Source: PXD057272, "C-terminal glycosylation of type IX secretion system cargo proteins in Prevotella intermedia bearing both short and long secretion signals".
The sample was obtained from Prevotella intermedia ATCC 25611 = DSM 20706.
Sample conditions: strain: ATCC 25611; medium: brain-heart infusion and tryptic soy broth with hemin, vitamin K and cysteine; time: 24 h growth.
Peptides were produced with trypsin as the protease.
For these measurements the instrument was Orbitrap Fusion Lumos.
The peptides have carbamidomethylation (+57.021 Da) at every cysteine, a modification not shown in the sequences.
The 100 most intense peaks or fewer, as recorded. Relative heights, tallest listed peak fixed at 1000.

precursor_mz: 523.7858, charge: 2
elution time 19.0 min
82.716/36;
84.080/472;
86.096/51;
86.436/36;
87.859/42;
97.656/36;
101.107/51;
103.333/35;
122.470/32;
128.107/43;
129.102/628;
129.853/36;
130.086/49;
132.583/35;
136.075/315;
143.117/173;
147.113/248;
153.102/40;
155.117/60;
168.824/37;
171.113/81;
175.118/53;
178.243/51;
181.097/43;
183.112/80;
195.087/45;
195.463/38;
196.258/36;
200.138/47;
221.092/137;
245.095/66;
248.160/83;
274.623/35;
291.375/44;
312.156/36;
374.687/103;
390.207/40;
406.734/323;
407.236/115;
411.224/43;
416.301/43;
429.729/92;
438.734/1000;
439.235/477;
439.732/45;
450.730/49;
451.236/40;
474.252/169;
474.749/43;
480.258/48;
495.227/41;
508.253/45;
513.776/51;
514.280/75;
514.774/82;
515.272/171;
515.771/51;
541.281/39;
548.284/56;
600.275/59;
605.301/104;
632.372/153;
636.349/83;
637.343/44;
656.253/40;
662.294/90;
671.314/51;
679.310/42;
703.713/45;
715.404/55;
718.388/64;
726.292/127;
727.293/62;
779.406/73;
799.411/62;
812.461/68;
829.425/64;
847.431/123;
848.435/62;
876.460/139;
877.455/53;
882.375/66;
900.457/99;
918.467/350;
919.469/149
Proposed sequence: KAEIGHYTK (very high)
PTMs: none; Molecular formula: C47H75N13O14; Mass error: +1.3 ppm; Matched intensity: 42%; Bonds covered: 8 of 8; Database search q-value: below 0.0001; Neutral mass: 1045.557 Da
Peak annotations: 84.080 = K-NH3 immonium, 86.096 = L/I immonium, 101.107 = a1, 129.102 = y1-H2O, 130.086 = y1-NH3, 136.075 = Y immonium, 147.113 = y1, 183.112 = b2-NH3, 200.138 = b2, 248.160 = y2, 312.156 = b3-NH3, 411.224 = y3, 450.730 = b8^2, 451.236 = b8^2+i, 514.774 = precursor-H2O^2, 515.272 = precursor-NH3^2, 515.771 = precursor-NH3^2+i, 548.284 = y4, 605.301 = y5, 636.349 = b6, 718.388 = y6, 799.411 = b7, 829.425 = y7-H2O, 847.431 = y7, 848.435 = y7+i, 900.457 = b8, 918.467 = y8, 919.469 = y8+i